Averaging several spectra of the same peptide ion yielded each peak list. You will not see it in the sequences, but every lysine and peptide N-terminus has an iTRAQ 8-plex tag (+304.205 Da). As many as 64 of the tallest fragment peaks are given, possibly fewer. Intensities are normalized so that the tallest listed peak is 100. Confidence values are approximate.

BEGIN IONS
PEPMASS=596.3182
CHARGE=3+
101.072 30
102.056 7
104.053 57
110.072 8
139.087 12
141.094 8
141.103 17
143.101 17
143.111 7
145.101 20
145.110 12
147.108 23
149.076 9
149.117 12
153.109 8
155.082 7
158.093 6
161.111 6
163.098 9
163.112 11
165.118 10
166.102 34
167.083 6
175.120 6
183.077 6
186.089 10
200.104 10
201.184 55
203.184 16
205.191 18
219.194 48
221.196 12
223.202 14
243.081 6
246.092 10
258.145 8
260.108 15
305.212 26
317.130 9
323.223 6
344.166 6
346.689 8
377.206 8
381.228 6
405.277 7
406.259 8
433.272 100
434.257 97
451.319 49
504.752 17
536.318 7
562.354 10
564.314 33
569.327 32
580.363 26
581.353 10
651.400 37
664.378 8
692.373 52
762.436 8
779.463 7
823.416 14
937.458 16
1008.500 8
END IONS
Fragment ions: 101.072: immonium Q, 102.056: immonium E, 104.053: immonium M, 305.212: tag ion, 317.130: int. MNA, 381.228: y4-H2O++, 405.277: a1, 433.272: b1, 451.319: y1, 536.318: a2, 562.354: y2-H2O, 564.314: b2, 580.363: y2, 651.400: y3, 664.378: a3, 692.373: b3, 762.436: y4-NH3, 779.463: y4, 823.416: b4, 937.458: b5, 1008.500: b6
Assignment: QMQMNAQAEK, high
PTMs: only the fixed ones
Theoretical neutral mass: 1785.9327 Da
Explained intensity: 44%
From protein: Outer membrane protein assembly factor BamD (bamD, P0AC02)

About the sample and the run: The sample was taken from Escherichia coli. The fragmentation method was HCD.